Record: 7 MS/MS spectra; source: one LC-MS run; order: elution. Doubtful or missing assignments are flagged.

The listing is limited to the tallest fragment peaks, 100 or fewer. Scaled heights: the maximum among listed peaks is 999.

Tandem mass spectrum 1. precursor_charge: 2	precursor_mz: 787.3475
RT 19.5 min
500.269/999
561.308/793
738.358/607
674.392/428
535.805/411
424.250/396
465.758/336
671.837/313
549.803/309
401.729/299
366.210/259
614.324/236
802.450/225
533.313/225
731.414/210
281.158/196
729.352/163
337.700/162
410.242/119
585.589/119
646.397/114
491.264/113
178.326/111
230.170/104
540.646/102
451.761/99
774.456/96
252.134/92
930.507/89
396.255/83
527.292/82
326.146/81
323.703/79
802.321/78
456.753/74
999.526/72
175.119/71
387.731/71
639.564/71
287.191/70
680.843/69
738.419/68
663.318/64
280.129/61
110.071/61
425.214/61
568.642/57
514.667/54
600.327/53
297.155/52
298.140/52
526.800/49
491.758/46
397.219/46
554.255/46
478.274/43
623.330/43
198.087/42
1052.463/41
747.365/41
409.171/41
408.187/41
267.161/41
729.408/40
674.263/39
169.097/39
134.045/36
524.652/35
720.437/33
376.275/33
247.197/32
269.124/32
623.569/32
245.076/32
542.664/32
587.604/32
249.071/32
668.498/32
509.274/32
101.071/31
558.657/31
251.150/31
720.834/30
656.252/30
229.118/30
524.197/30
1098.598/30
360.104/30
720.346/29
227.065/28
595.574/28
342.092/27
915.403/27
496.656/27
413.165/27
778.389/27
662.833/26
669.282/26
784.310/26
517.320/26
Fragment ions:
134.045 y1
249.071 y2
287.191 b1
424.250 b2
561.308 b3
674.392 b4
731.414 b5
802.450 b6
401.729 b6^2+
930.507 b7
465.758 b7^2+
663.318 b10^2+
360.104 y3-H2O
674.263 y6-H3PO4
802.321 y8-H3PO4
915.403 y9-H3PO4
1052.463 y10-H3PO4
456.753 b7-H2O^2+
999.526 b8-H3PO4
500.269 b8-H3PO4^2+
1098.598 b9-H3PO4
549.803 b9-H3PO4^2+
614.324 b10-H3PO4^2+
671.837 b11-H3PO4^2+
396.255 a2
533.313 a3
646.397 a4
774.456 a6
738.358 precursor-H3PO4^2+
227.065 internal-ED-H2O
229.118 internal-VE
245.076 internal-ED
251.150 internal-HI
101.071 immonium Q
110.071 immonium H
230.170 tag ion
Peptide: (+229.16)-GHHIGAQS(+79.97)VEDD
Certainty: almost certain
Mass error: +2.0 ppm; Intensity explained: 61%; Organism: Mus musculus; Peptide ends: one end was not made by the enzyme; Stretches of unproven order: S8-E10

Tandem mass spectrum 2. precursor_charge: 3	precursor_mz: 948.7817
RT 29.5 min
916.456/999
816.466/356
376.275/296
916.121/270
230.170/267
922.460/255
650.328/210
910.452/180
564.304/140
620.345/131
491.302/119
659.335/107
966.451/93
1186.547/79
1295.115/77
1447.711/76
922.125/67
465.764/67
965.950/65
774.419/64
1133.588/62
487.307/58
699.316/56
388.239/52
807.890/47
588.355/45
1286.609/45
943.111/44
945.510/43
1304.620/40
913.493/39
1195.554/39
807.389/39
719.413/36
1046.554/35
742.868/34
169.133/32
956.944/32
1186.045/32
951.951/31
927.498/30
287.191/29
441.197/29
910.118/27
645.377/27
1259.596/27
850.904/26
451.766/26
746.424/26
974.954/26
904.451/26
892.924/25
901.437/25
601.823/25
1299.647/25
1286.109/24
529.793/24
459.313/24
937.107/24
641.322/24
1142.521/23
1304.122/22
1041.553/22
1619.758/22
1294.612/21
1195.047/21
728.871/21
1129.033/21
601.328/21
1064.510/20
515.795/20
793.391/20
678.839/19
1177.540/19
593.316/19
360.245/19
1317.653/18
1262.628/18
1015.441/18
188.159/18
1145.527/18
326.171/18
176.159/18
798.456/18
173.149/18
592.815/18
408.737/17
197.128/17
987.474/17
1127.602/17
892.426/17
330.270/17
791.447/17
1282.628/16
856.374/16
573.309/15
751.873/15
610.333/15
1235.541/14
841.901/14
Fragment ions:
376.275 y1
491.302 y2
620.345 y3
719.413 y4
816.466 y5
408.737 y5^2+
945.510 y6
287.191 b1
388.239 b2
487.307 b3
588.355 b4
645.377 b5
774.419 b6
465.764 b7^2+
529.793 b8^2+
573.309 b9^2+
601.823 b10^2+
1317.653 b11
659.335 b11^2+
751.873 b13^2+
798.456 y5-H2O
927.498 y6-H2O
1195.554 y8-H2O
913.493 b7-NH3
1041.553 b8-NH3
1127.602 b9-H2O
564.304 b9-H2O^2+
592.815 b10-H2O^2+
1299.647 b11-H2O
650.328 b11-H2O^2+
678.839 b12-H2O^2+
742.868 b13-H2O^2+
807.389 b14-H2O^2+
850.904 b15-H2O^2+
901.437 b16-H3PO4^2+
965.950 b17-H3PO4^2+
1186.045 b21-H3PO4^2+
360.245 a2
459.313 a3
746.424 a6
916.121 precursor-H3PO4^3+
943.111 precursor-NH3^3+
169.133 internal-PV-CO
197.128 internal-PV
326.171 internal-EPV
441.197 internal-PVEN(+0.98)
230.170 tag ion
593.316 b10-H2O^2+ isotope
807.890 b14-H2O^2+ isotope
966.451 b17-H3PO4^2+ isotope
1186.547 b21-H3PO4^2+ isotope
Peptide: (+229.16)-GTVTGERQSGDGQEST(+79.97)EPVEN(+0.98)K(+229.16)
Certainty: highly likely
Mass error: +0.2 ppm; Intensity explained: 55%; Organism: Mus musculus; Stretches of unproven order: G12-Q13, E14-T16

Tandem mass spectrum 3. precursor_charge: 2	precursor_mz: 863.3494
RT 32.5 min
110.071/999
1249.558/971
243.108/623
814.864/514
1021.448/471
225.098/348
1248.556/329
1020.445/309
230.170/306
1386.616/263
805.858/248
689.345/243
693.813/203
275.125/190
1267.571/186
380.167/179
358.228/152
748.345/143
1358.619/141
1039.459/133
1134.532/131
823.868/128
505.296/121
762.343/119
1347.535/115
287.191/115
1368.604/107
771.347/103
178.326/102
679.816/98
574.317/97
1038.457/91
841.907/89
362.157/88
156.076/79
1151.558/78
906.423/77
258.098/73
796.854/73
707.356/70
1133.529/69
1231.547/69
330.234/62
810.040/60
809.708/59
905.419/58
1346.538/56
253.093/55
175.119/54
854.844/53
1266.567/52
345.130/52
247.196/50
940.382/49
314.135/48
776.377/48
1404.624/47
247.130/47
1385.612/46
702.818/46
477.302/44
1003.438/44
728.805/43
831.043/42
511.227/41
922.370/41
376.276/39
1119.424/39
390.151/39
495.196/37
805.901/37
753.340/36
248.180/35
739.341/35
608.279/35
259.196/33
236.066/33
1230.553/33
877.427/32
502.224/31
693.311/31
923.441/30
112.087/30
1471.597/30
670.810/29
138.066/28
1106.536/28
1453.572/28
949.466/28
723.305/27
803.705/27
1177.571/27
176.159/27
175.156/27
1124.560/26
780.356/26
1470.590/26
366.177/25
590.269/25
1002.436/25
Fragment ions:
243.108 y2
380.167 y3
495.196 y4
608.279 y5
723.305 y6
362.157 y6^2+
287.191 b1
358.228 b2
505.296 b3
707.356 b5
1346.538 b10
225.098 y2-H2O
590.269 y5-H2O
574.317 b4-H2O
689.345 b5-H2O
776.377 b6-H3PO4
905.419 b7-H3PO4
1020.445 b8-H3PO4
1133.529 b9-H3PO4
1248.556 b10-H3PO4
1385.612 b11-H3PO4
693.311 b11-H3PO4^2+
259.196 a1
330.234 a2
477.302 a3
854.844 precursor-NH3^2+
366.177 internal-IDH
390.151 internal-DHH
110.071 immonium H
230.170 tag ion
Peptide: (+229.16)-GAFSDS(+79.97)EDIDHHS
Certainty: highly likely
Alternatives: (+229.16)-GAFS(+79.97)DSEDIDHHS [less likely]
Mass error: -2.3 ppm; Intensity explained: 41%; Organism: Mus musculus; Peptide ends: one end was not made by the enzyme; Stretches of unproven order: S4-D5, S6-E7, H12-S13

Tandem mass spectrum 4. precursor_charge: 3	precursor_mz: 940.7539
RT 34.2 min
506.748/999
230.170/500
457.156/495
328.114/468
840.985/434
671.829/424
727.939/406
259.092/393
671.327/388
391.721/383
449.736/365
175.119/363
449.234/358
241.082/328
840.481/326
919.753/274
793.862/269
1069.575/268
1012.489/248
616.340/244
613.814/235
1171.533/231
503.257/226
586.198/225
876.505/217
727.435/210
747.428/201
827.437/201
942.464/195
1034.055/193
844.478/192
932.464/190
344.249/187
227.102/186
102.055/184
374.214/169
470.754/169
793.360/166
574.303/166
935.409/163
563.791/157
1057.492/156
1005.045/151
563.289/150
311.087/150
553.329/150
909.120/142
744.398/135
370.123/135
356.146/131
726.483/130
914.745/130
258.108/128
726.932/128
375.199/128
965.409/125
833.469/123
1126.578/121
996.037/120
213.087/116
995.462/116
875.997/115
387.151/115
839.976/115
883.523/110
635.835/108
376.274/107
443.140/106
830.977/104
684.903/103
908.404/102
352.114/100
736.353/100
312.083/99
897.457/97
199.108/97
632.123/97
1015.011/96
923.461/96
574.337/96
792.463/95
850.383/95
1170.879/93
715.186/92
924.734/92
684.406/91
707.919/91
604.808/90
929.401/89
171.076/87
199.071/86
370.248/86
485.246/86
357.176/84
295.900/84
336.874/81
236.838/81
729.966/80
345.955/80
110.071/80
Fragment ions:
175.119 y1
375.199 y3
503.257 y4
616.340 y5
744.398 y6
391.721 b5^2+
897.457 b6
449.234 b6^2+
1012.489 b7
506.748 b7^2+
563.289 b8^2+
613.814 b9^2+
671.327 b10^2+
793.360 b12^2+
850.383 b13^2+
965.409 b15^2+
485.246 y4-H2O
827.437 y7-CH4SO
942.464 y8-CH4SO
1057.492 y9-CH4SO
1171.533 y10-CH4SO
553.329 b3-NH3
995.462 b7-NH3
604.808 b9-H2O^2+
328.114 internal-PDD
443.140 internal-PDDD
102.055 immonium E
230.170 tag ion
449.736 b6^2+ isotope
563.791 b8^2+ isotope
671.829 b10^2+ isotope
793.862 b12^2+ isotope
Peptide: (+229.16)-RPSPDDDLTDEDNDDM(+15.99)QLQAQ(+0.98)R
Certainty: about even
Alternatives: (+229.16)-RPSPDDDLTDEDNDDM(+15.99)QLQ(+0.98)AQR [less likely]
Organism: Mus musculus

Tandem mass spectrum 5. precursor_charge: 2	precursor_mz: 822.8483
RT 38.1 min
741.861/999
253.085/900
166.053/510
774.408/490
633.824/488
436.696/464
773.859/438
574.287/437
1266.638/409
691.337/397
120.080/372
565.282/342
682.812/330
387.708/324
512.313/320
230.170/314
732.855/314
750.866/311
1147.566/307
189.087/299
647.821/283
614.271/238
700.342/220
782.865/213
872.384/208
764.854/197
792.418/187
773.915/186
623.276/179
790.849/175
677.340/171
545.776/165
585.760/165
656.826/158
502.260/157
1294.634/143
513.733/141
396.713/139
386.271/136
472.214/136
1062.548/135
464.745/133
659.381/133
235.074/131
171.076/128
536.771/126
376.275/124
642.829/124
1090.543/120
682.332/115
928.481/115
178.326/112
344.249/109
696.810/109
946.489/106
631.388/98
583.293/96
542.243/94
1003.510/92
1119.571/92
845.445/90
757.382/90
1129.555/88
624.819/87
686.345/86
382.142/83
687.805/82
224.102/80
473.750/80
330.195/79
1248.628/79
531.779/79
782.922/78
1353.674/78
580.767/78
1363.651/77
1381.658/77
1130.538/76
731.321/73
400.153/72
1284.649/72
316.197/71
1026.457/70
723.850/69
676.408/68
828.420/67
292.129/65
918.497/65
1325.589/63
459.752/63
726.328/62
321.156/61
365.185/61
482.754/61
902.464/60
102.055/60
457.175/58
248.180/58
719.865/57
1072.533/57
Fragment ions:
166.053 y1
253.085 y2
400.153 y3
457.175 y4
386.271 b1
872.384 b5
472.214 b6^2+
623.276 b10^2+
696.810 b11^2+
102.055 y1-CH4SO
189.087 y2-CH4SO
235.074 y2-H2O
382.142 y3-H2O
512.313 b3-H3PO4
659.381 b4-H3PO4
774.408 b5-H3PO4
845.445 b6-H3PO4
946.489 b7-H3PO4
1026.457 b7-H2O
473.750 b7-H3PO4^2+
513.733 b7-H2O^2+
1003.510 b8-H3PO4
502.260 b8-H3PO4^2+
542.243 b8-H2O^2+
1090.543 b9-H3PO4
545.776 b9-H3PO4^2+
585.760 b9-H2O^2+
1147.566 b10-H3PO4
574.287 b10-H3PO4^2+
614.271 b10-H2O^2+
1294.634 b11-H3PO4
647.821 b11-H3PO4^2+
687.805 b11-H2O^2+
1381.658 b12-H3PO4
691.337 b12-H3PO4^2+
731.321 b12-H2O^2+
773.859 precursor-H3PO4^2+
790.849 precursor-CH4SO^2+
292.129 internal-SGF
120.080 immonium F
230.170 tag ion
Peptide: (+229.16)-RGS(+79.97)FDATGSGFSM(+15.99)
Certainty: almost certain
Mass error: -2.0 ppm; Intensity explained: 49%; Organism: Mus musculus; Peptide ends: one end was not made by the enzyme; Stretches of unproven order: G2-D5, T7-S9

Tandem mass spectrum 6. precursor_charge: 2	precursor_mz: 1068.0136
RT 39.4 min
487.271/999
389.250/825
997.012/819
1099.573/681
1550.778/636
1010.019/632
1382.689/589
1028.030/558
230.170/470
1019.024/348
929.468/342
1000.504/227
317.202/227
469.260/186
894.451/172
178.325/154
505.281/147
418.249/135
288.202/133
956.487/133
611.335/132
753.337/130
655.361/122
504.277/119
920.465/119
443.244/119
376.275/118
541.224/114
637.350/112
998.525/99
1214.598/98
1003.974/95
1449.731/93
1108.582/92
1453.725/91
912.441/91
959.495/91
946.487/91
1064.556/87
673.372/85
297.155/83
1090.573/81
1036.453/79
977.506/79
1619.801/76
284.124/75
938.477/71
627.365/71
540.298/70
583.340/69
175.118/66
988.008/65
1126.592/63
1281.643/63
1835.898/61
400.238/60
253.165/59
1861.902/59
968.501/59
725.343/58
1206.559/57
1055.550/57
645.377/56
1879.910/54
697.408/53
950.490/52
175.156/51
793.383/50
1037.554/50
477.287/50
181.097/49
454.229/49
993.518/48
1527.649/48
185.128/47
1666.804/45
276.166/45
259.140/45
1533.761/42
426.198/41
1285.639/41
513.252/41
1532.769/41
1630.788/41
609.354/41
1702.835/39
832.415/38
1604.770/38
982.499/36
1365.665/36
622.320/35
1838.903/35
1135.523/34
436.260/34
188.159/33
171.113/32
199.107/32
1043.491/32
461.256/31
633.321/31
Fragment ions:
276.166 y2
389.250 y3
504.277 y4
633.321 y5
832.415 y7
929.468 y8
1000.504 y9
1099.573 y10
1214.598 y11
1285.639 y12
1382.689 y13
1453.725 y14
1550.778 y15
317.202 b1
418.249 b2
753.337 b5
1036.453 b8
1135.523 b9
1206.559 b10
259.140 y2-NH3
912.441 y8-NH3
982.499 y9-H2O
1365.665 y13-NH3
1532.769 y15-H2O
1619.801 y16-H3PO4
400.238 b2-H2O
487.271 b3-H3PO4
655.361 b5-H3PO4
938.477 b8-H3PO4
1037.554 b9-H3PO4
1108.582 b10-H3PO4
1533.761 b14-H3PO4
959.495 b17-H3PO4^2+
725.343 a5
1019.024 precursor-H3PO4^2+
171.113 internal-VA
284.124 internal-PAD
297.155 internal-PAQ
426.198 internal-PAQE
454.229 internal-PADVA
541.224 internal-PAQED
230.170 tag ion
Peptide: (+229.16)-STS(+79.97)PAPADVAPAQEDLRT
Certainty: almost certain
Mass error: -0.9 ppm; Intensity explained: 56%; Organism: Mus musculus; Peptide ends: one end was not made by the enzyme; Stretches of unproven order: A12-Q13, R17-T18

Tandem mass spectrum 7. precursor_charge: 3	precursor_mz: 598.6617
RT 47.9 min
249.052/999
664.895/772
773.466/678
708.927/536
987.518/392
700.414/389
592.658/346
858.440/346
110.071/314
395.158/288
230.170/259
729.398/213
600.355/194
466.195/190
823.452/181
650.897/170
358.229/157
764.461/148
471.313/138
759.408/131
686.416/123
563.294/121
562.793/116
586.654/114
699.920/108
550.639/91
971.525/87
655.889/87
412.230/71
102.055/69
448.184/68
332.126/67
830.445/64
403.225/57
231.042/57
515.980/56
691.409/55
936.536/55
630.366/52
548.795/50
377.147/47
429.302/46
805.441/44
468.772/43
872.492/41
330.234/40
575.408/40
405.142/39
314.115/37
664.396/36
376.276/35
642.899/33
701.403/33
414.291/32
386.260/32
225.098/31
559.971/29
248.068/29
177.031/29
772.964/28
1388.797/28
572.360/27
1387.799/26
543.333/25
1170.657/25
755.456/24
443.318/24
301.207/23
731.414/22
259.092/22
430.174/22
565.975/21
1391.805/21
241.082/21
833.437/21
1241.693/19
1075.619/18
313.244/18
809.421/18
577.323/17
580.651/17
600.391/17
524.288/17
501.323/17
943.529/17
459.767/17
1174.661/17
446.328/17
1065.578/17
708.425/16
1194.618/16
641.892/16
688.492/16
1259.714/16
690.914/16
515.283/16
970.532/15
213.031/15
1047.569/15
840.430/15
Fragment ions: -
Peptide: unidentified

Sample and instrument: The sample derives from Mus musculus. Digestion protease: trypsin. Spectra from Orbitrap Fusion Lumos.